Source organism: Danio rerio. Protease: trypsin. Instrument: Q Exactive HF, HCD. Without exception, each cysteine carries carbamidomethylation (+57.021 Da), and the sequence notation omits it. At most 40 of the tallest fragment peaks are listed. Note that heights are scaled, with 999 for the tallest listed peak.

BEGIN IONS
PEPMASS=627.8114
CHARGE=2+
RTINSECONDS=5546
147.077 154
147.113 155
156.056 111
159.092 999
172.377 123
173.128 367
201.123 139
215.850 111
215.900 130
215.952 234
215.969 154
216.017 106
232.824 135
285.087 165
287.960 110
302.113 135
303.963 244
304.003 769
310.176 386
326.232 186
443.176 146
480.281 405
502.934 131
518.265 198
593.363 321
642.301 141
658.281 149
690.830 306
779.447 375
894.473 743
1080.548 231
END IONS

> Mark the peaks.
y1 +K 147.11
y2 +Y 310.18
y4 +GI 480.28
y5 +I 593.36
y6 +W 779.45
y7 +D 894.47
y8 +W 1080.55
a2 147.08
internal WD 302.11
W immonium 159.09

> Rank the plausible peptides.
{"SSWDWIGIYK": 0.99}

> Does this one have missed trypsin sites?
The peptide contains none.

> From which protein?
Phosphatidylinositol 4,5-bisphosphate 5-phosphatase A (inpp5jb, A0A8M1RLT2), residues 495 to 504.

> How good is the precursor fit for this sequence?
The expected m/z is 627.8113, making the error +0.1 ppm.